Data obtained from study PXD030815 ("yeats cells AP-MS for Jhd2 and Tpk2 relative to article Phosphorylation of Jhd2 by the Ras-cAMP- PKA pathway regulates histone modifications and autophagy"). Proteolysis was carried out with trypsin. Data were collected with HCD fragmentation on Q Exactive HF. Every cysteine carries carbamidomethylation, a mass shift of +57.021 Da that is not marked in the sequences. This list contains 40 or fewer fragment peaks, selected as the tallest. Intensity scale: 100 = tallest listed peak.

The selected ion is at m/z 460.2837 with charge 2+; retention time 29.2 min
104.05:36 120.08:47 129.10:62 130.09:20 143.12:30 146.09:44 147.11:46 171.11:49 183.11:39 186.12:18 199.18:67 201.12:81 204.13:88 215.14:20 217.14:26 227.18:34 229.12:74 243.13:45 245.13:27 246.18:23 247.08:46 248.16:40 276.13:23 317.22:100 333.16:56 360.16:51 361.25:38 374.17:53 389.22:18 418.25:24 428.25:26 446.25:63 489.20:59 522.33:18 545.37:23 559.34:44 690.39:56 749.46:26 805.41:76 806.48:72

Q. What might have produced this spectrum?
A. LGGFAIITK - 99%

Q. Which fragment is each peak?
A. 120.08 immonium F; 129.10 y1-H2O; 130.09 y1-NH3; 143.12 a2; 147.11 y1; 171.11 b2; 248.16 y2; 276.13 internal GFA; 333.16 internal GGFA; 361.25 y3; 389.22 internal GFAI; 545.37 y5; 749.46 y7; 806.48 y8

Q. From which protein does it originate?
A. Aconitate hydratase, mitochondrial (ACO1, P19414), residues 678 to 686.

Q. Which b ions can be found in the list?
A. b2.